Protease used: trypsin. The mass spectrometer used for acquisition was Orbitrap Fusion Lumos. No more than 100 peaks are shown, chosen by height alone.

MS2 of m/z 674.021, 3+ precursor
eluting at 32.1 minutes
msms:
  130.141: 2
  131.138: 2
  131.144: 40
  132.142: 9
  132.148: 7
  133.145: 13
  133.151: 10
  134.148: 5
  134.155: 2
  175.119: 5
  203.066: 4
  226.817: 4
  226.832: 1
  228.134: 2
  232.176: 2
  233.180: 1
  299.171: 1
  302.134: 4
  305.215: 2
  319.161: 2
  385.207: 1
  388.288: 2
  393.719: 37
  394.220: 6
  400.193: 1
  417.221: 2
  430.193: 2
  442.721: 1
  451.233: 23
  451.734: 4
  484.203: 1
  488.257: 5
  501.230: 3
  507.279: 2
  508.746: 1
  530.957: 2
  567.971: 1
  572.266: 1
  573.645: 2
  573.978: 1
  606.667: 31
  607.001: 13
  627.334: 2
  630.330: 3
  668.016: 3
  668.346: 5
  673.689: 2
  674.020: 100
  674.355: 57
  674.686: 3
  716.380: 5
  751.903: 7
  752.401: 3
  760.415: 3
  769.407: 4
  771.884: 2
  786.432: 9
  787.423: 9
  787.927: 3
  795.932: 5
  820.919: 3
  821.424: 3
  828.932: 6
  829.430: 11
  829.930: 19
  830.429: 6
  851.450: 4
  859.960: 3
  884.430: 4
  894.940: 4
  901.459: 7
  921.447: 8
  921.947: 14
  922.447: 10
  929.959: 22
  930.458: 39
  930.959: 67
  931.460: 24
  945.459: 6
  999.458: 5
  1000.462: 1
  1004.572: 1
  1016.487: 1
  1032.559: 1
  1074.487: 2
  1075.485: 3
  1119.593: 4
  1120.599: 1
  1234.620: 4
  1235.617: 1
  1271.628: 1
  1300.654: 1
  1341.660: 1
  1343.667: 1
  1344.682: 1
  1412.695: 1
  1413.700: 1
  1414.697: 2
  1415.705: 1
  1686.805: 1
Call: SDVQAAK(+304.21)DDAARANQR
Certainty: 99%
Modifications: a TMTpro tag on K7 | Molecular formula: C75[13C]7H139N27[15N]2O30 | Share of listed intensity explained: 64% | Bond coverage: 11 of 15 | Residues the ladder does not order: S1-D2, A10-R12, N14-Q15
Peak assignments:
y1: 175.119
y3: 417.221
y4: 488.257
y7: 786.432
y7²⁺: 393.719
y8: 901.459
y8²⁺: 451.233
y9: 1016.487
y9²⁺: 508.746
y11²⁺: 760.415
y12²⁺: 795.932
y13²⁺: 859.960
y13³⁺: 573.645
y14³⁺: 606.667
b2: 203.066
b3: 302.134
b4: 430.193
b5: 501.230
b6: 572.266
b7: 1004.572
b8: 1119.593
b9: 1234.620
y3-NH3: 400.193
y5-NH3: 627.334
y7-NH3: 769.407
y7-NH3²⁺: 385.207
y8-NH3: 884.430
y8-NH3²⁺: 442.721
y9-NH3: 999.458
y10-NH3²⁺: 716.380
y11-NH3²⁺: 751.903
y12-NH3²⁺: 787.423
y13-NH3²⁺: 851.450
b5-NH3: 484.203
precursor-H2O³⁺: 668.016
precursor-NH3³⁺: 668.346
precursor³⁺: 674.020
internal VQA: 299.171
intact tag: 305.215
reporter: 130.141
reporter: 131.138
reporter: 131.144
reporter: 132.142
reporter: 132.148
reporter: 133.145
reporter: 133.151
reporter: 134.148
reporter: 134.155
y7²⁺ M+1: 394.220
y8²⁺ M+1: 451.734
y13³⁺ M+1: 573.978
y14³⁺ M+1: 607.001
precursor³⁺ M+1: 674.355
precursor³⁺ M+2: 674.686
y11-NH3²⁺ M+1: 752.401
y12-NH3²⁺ M+1: 787.927
y9-NH3 M+1: 1000.462
b8 M+1: 1120.599
b9 M+1: 1235.617